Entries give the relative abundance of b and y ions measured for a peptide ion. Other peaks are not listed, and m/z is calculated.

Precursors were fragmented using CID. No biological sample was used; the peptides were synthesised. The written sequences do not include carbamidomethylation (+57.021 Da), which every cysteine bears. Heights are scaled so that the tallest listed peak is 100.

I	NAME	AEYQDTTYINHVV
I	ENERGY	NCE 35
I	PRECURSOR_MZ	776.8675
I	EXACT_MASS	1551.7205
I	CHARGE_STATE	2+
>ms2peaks
'217.155','1' y(2)
'354.214','6' y(3)
'364.150','7' b(3)
'423.229','1' y(7) 2+
'468.257','25' y(4)
'492.209','7' b(4)
'531.267','1' y(9) 2+
'581.341','40' y(5)
'595.296','6' y(10) 2+
'607.236','14' b(5)
'668.794','19' b(11) 2+
'676.828','100' y(11) 2+
'708.284','14' b(6)
'718.328','33' b(12) 2+
'741.349','3' y(12) 2+
'744.404','48' y(6)
'809.331','13' b(7)
'845.452','33' y(7)
'946.499','33' y(8)
'972.395','20' b(8)
'1061.526','52' y(9)
'1085.479','21' b(9)
'1189.585','17' y(10)
'1199.521','5' b(10)
'1336.580','5' b(11)
'1352.648','8' y(11)
'1435.649','1' b(12)
'1481.691','1' y(12)

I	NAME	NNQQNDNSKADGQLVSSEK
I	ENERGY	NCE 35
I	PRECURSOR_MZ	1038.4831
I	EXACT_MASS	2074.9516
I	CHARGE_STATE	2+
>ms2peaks
'357.152','3' b(3)
'363.187','5' y(3)
'450.219','20' y(4)
'485.210','3' b(4)
'517.262','6' y(10) 2+
'549.288','13' y(5)
'581.309','2' y(11) 2+
'599.253','2' b(5)
'662.372','12' y(6)
'681.847','7' y(13) 2+
'714.280','8' b(6)
'739.360','2' y(14) 2+
'764.343','1' b(14) 2+
'790.430','2' y(7)
'796.382','2' y(15) 2+
'828.323','2' b(7)
'847.452','100' y(8)
'857.393','2' b(16) 2+
'860.411','2' y(16) 2+
'962.479','15' y(9)
'981.462','10' y(18) 2+
'1043.450','2' b(9)
'1114.487','7' b(10)
'1161.611','10' y(11)
'1229.514','34' b(11)
'1248.643','8' y(12)
'1362.686','22' y(13)
'1414.594','3' b(13)
'1477.713','10' y(14)
'1527.678','9' b(14)
'1591.756','11' y(15)
'1626.747','11' b(15)
'1713.779','4' b(16)
'1800.811','1' b(17)
'1929.853','3' b(18)

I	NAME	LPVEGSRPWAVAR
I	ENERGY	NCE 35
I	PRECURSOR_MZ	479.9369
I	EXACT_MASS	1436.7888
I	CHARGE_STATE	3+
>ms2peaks
'173.116','1' y(3) 2+
'175.119','1' y(1)
'208.634','1' y(4) 2+
'211.144','6' b(2)
'246.156','1' y(2)
'301.674','1' y(5) 2+
'310.213','2' b(3)
'345.224','1' y(3)
'350.200','1' y(6) 2+
'370.208','2' b(7) 2+
'416.262','1' y(4)
'418.735','1' b(8) 2+
'428.251','1' y(7) 2+
'439.255','4' b(4)
'471.767','2' y(8) 2+
'496.277','1' b(5)
'500.278','27' y(9) 2+
'511.775','1' b(9) 2+
'547.293','1' b(10) 2+
'564.799','79' y(10) 2+
'583.309','1' b(6)
'596.827','1' b(11) 2+
'602.341','1' y(5)
'614.333','100' y(11) 2+
'632.346','1' b(12) 2+
'662.860','44' y(12) 2+
'699.394','2' y(6)
'739.410','1' b(7)
'836.462','1' b(8)
'855.495','1' y(7)
'942.527','1' y(8)
'1022.542','1' b(9)

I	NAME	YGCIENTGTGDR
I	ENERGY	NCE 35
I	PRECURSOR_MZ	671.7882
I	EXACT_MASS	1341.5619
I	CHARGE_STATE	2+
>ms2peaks
'221.092','2' b(2)
'290.146','9' y(2)
'347.167','12' y(3)
'381.123','41' b(3)
'425.188','1' y(8) 2+
'448.215','10' y(4)
'494.207','10' b(4)
'505.237','45' y(5)
'561.746','25' y(10) 2+
'590.257','6' y(11) 2+
'606.284','29' y(6)
'623.249','16' b(5)
'720.327','61' y(7)
'737.292','8' b(6)
'838.340','7' b(7)
'849.370','100' y(8)
'895.361','3' b(8)
'962.454','47' y(9)
'996.409','2' b(9)
'1053.431','1' b(10)
'1122.484','3' y(10)
'1168.458','5' b(11)
'1179.506','5' y(11)

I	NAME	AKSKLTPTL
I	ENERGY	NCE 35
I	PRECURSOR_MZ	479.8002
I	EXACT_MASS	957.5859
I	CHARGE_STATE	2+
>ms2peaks
'200.139','21' b(2)
'208.137','1' b(4) 2+
'233.150','7' y(2)
'287.171','2' b(3)
'330.202','44' y(3)
'363.729','4' b(7) 2+
'380.234','1' y(7) 2+
'414.253','51' b(8) 2+
'415.266','19' b(4)
'431.250','20' y(4)
'444.282','15' y(8) 2+
'528.350','14' b(5)
'544.334','2' y(5)
'629.398','46' b(6)
'672.429','6' y(6)
'726.451','4' b(7)
'759.461','100' y(7)
'827.499','8' b(8)
'887.556','1' y(8)

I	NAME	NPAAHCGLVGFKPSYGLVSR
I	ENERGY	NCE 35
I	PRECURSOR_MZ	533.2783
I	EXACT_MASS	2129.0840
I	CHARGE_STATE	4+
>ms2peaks
'175.119','3' y(1)
'181.113','2' y(3) 2+
'212.103','4' b(2)
'237.655','4' y(4) 2+
'246.122','1' b(5) 2+
'262.151','10' y(2)
'266.166','5' y(5) 2+
'283.140','2' b(3)
'326.137','3' b(6) 2+
'336.194','1' y(9) 3+
'347.698','2' y(6) 2+
'354.177','6' b(4)
'354.648','6' b(7) 2+
'361.219','32' y(3)
'385.217','2' y(10) 3+
'391.214','5' y(7) 2+
'404.224','7' y(11) 3+
'411.190','25' b(8) 2+
'418.213','18' b(12) 3+
'437.247','27' y(12) 3+
'439.740','7' y(8) 2+
'450.564','3' b(13) 3+
'460.724','46' b(9) 2+
'474.303','10' y(4)
'479.575','5' b(14) 3+
'489.235','15' b(10) 2+
'491.236','8' b(5)
'493.949','2' y(14) 3+
'503.788','7' y(9) 2+
'547.292','12' y(15) 3+
'552.937','6' b(16) 3+
'562.769','3' b(11) 2+
'577.322','16' y(10) 2+
'590.631','10' b(17) 3+
'592.979','11' y(16) 3+
'605.833','100' y(11) 2+
'616.658','40' y(17) 3+
'623.654','7' b(18) 3+
'640.337','61' y(18) 3+
'651.267','3' b(6)
'652.665','4' b(19) 3+
'655.367','95' y(12) 2+
'672.688','10' y(19) 3+
'675.343','3' b(13) 2+
'694.388','6' y(6)
'708.288','9' b(7)
'711.909','5' y(13) 2+
'718.859','5' b(14) 2+
'740.420','9' y(14) 2+
'781.420','4' y(7)
'800.390','7' b(15) 2+
'820.435','7' y(15) 2+
'821.372','22' b(8)
'828.901','21' b(16) 2+
'878.473','10' y(8)
'885.443','9' b(17) 2+
'888.964','1' y(16) 2+
'920.441','2' b(9)
'924.483','1' y(17) 2+
'960.001','1' y(18) 2+
'977.462','1' b(10)
'978.493','1' b(19) 2+
'1006.568','1' y(9)
'1008.528','1' y(19) 2+
'1124.531','1' b(11)
'1153.636','1' y(10)
'1210.658','1' y(11)
'1252.625','1' b(12)

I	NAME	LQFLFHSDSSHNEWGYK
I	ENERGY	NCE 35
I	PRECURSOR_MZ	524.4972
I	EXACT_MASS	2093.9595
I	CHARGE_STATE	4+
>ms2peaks
'184.102','1' y(3) 2+
'242.150','6' b(2)
'277.142','1' y(4) 2+
'310.176','1' y(2)
'367.198','1' y(3)
'389.218','1' b(3)
'393.719','1' b(6) 2+
'398.685','1' y(6) 2+
'408.176','1' y(10) 3+
'433.875','1' b(11) 3+
'437.186','1' y(11) 3+
'437.235','1' b(7) 2+
'467.214','1' y(7) 2+
'471.890','1' b(12) 3+
'482.873','1' y(12) 3+
'502.302','1' b(4)
'510.730','1' y(8) 2+
'514.904','2' b(13) 3+
'531.895','2' y(13) 3+
'553.277','1' y(4)
'554.246','2' y(9) 2+
'569.590','4' y(14) 3+
'576.930','1' b(14) 3+
'581.780','1' b(10) 2+
'595.938','1' b(15) 3+
'611.760','1' y(10) 2+
'618.613','100' y(15) 3+
'650.292','2' b(16) 3+
'661.299','7' y(16) 3+
'682.320','1' y(5)
'707.331','1' b(12) 2+
'723.805','2' y(12) 2+
'786.430','1' b(6)
'796.362','1' y(6)
'797.339','3' y(13) 2+
'853.882','1' y(14) 2+
'873.462','1' b(7)
'893.403','1' b(15) 2+
'927.416','1' y(15) 2+
'933.421','1' y(7)
'991.445','1' y(16) 2+
'1020.453','1' y(8)
'1075.521','1' b(9)
'1107.485','1' y(9)
'1222.512','1' y(10)
'1299.612','1' b(11)

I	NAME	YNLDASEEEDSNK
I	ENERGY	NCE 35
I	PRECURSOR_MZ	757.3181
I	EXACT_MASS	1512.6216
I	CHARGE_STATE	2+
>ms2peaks
'261.156','11' y(2)
'278.114','46' b(2)
'348.188','12' y(3)
'391.198','15' b(3)
'463.215','19' y(4)
'469.191','1' y(8) 2+
'504.709','1' y(9) 2+
'506.225','23' b(4)
'562.223','1' y(10) 2+
'577.262','26' b(5)
'592.257','20' y(5)
'618.765','13' y(11) 2+
'664.294','10' b(6)
'675.786','5' y(12) 2+
'721.300','35' y(6)
'793.336','9' b(7)
'850.342','37' y(7)
'922.379','7' b(8)
'937.375','100' y(8)
'1008.412','71' y(9)
'1051.422','11' b(9)
'1123.439','98' y(10)
'1166.448','14' b(10)
'1236.523','81' y(11)
'1253.480','4' b(11)
'1350.566','5' y(12)
'1367.523','3' b(12)

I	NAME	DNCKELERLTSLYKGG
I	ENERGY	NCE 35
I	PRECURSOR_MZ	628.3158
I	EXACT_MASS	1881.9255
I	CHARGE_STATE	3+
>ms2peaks
'230.077','7' b(2)
'261.156','14' y(3)
'269.155','2' y(5) 2+
'324.126','1' b(5) 2+
'363.195','1' y(7) 2+
'390.108','11' b(3)
'424.219','11' y(4)
'445.190','1' b(7) 2+
'497.788','20' y(9) 2+
'518.203','6' b(4)
'523.240','8' b(8) 2+
'537.303','8' y(5)
'562.309','20' y(10) 2+
'579.782','12' b(9) 2+
'618.851','14' y(11) 2+
'630.306','2' b(10) 2+
'647.245','18' b(5)
'673.822','12' b(11) 2+
'683.372','62' y(12) 2+
'725.383','17' y(7)
'730.364','48' b(12) 2+
'747.420','61' y(13) 2+
'760.329','9' b(6)
'811.896','100' b(13) 2+
'827.435','39' y(14) 2+
'838.467','8' y(8)
'875.943','51' b(14) 2+
'884.457','4' y(15) 2+
'889.372','6' b(7)
'904.454','2' b(15) 2+
'994.568','1' y(9)
'1045.473','5' b(8)
'1123.611','1' y(10)
'1158.557','2' b(9)
'1236.695','1' y(11)
'1259.605','1' b(10)
'1346.637','1' b(11)
'1365.737','1' y(12)
'1459.721','2' b(12)
'1493.832','1' y(13)
'1622.784','1' b(13)

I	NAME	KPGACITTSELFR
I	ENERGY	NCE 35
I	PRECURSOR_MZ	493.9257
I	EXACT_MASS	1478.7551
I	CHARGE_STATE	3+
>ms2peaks
'175.119','3' y(1)
'218.139','1' y(3) 2+
'226.155','1' b(2)
'257.626','1' b(5) 2+
'282.661','1' y(4) 2+
'283.176','1' b(3)
'314.168','2' b(6) 2+
'322.187','23' y(2)
'326.177','11' y(5) 2+
'354.214','2' b(4)
'364.692','22' b(7) 2+
'376.701','18' y(6) 2+
'415.215','100' b(8) 2+
'427.224','8' y(7) 2+
'435.271','29' y(3)
'458.731','13' b(9) 2+
'483.766','8' y(8) 2+
'514.244','14' b(5)
'523.253','20' b(10) 2+
'563.782','3' y(9) 2+
'564.314','21' y(4)
'579.795','40' b(11) 2+
'627.328','10' b(6)
'651.346','33' y(5)
'653.329','3' b(12) 2+
'676.337','1' y(12) 2+
'728.376','15' b(7)
'752.394','29' y(6)
'829.424','7' b(8)
'853.441','8' y(7)
'916.456','2' b(9)
'966.525','1' y(8)
'1045.498','1' b(10)

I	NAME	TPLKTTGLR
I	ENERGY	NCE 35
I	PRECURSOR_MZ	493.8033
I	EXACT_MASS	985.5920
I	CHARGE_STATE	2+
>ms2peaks
'175.119','5' y(1)
'199.108','7' b(2)
'271.171','1' b(5) 2+
'274.164','1' y(5) 2+
'288.203','3' y(2)
'312.192','23' b(3)
'338.211','7' y(6) 2+
'345.224','6' y(3)
'350.205','1' b(7) 2+
'394.753','45' y(7) 2+
'440.287','15' b(4)
'443.279','66' y(8) 2+
'446.272','19' y(4)
'541.334','5' b(5)
'547.320','100' y(5)
'642.382','2' b(6)
'675.415','65' y(6)
'699.404','1' b(7)
'788.499','29' y(7)
'812.488','6' b(8)
'885.552','1' y(8)

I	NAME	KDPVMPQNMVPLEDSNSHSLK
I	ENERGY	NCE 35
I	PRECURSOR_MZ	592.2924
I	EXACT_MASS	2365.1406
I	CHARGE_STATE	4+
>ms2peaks
'171.095','1' b(3) 2+
'220.629','1' b(4) 2+
'229.126','1' y(6) 3+
'244.129','2' b(2)
'258.136','1' y(7) 3+
'260.197','1' y(2)
'286.149','1' b(5) 2+
'286.164','1' y(5) 2+
'296.479','1' y(8) 3+
'334.675','1' b(6) 2+
'339.493','1' y(9) 3+
'341.182','1' b(3)
'343.185','3' y(6) 2+
'347.229','1' y(3)
'377.188','1' y(10) 3+
'386.701','1' y(7) 2+
'398.705','9' b(7) 2+
'409.539','7' y(11) 3+
'440.250','10' b(4)
'442.561','3' y(12) 3+
'444.215','2' y(8) 2+
'455.726','6' b(8) 2+
'484.288','2' y(4)
'486.242','2' y(13) 3+
'508.736','1' y(9) 2+
'521.246','20' b(9) 2+
'524.256','6' y(14) 3+
'565.278','3' y(10) 2+
'566.942','2' y(15) 3+
'571.291','91' b(5)
'571.320','91' y(5)
'613.804','100' y(11) 2+
'619.307','1' b(11) 2+
'642.973','11' y(17) 3+
'663.338','46' y(12) 2+
'668.344','3' b(6)
'675.849','1' b(12) 2+
'685.363','3' y(6)
'708.347','8' y(19) 3+
'728.859','24' y(13) 2+
'740.370','1' b(13) 2+
'746.689','5' y(20) 3+
'772.395','2' y(7)
'785.880','63' y(14) 2+
'796.402','4' b(7)
'841.400','3' b(15) 2+
'849.909','3' y(15) 2+
'887.422','2' y(8)
'898.421','15' b(16) 2+
'898.436','15' y(16) 2+
'910.445','2' b(8)
'963.956','1' y(17) 2+
'1010.467','1' b(18) 2+
'1013.490','3' y(18) 2+
'1016.464','2' y(9)
'1041.486','2' b(9)
'1053.983','1' b(19) 2+
'1110.525','1' b(20) 2+
'1129.548','1' y(10)
'1140.554','1' b(10)
'1226.601','2' y(11)
'1237.607','1' b(11)